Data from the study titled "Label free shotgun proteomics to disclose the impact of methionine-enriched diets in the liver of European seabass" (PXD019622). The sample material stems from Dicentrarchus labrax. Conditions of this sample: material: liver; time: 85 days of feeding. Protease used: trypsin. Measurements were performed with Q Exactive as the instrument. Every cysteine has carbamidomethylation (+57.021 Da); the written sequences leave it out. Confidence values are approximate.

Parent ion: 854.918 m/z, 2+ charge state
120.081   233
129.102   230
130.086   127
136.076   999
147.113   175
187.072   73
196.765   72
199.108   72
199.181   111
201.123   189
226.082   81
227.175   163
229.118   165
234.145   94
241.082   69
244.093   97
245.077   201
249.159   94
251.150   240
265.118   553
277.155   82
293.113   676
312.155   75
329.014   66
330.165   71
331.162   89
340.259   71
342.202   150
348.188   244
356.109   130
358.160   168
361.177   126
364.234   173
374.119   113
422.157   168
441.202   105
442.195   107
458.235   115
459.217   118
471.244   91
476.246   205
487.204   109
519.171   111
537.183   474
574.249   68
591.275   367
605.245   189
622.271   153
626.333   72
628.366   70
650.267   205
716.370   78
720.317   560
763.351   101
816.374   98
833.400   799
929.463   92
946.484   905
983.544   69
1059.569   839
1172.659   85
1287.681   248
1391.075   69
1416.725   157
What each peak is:
y1 +K 147.113
y2 +S 234.145
y3 +N 348.188
y4 +Q 476.246
y5 +D 591.275
y6 +E 720.317
y7 +L 833.400
y8 +L 946.484
y9 +L 1059.569
y10 +I 1172.659
y11 +D 1287.681
y12 +E 1416.725
b2 +YE 293.113
b3 +E 422.157
b4 +D 537.183
b5 +I 650.267
b6 +L 763.351
y1-H2O 129.102
y1-NH3 130.086
y3-NH3 331.162
y4-H2O 458.235
y4-NH3 459.217
y5-NH3 574.249
y7-NH3 816.374
y8-NH3 929.463
b4-H2O 519.171
a2 265.118
a5 622.271
int IL-CO 199.181
int DI-CO 201.123
int IL 227.175
int DI 229.118
int DQ 244.093
int ED 245.077
int ILL 340.259
int DIL 342.202
int EED-H2O 356.109
int EDI 358.160
int EED 374.119
int EDIL 471.244
int EEDI 487.204
imm Y 136.076
Proposed peptide: YEEDILLLEDQNSK (confidence 0.99)
Mods: none; Formula: C74H117N17O29; Calculated mass: 1707.8203 Da; Matched intensity: 83%; Bonds covered: 12 of 13; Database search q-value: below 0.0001; Protein's organism: Dicentrarchus labrax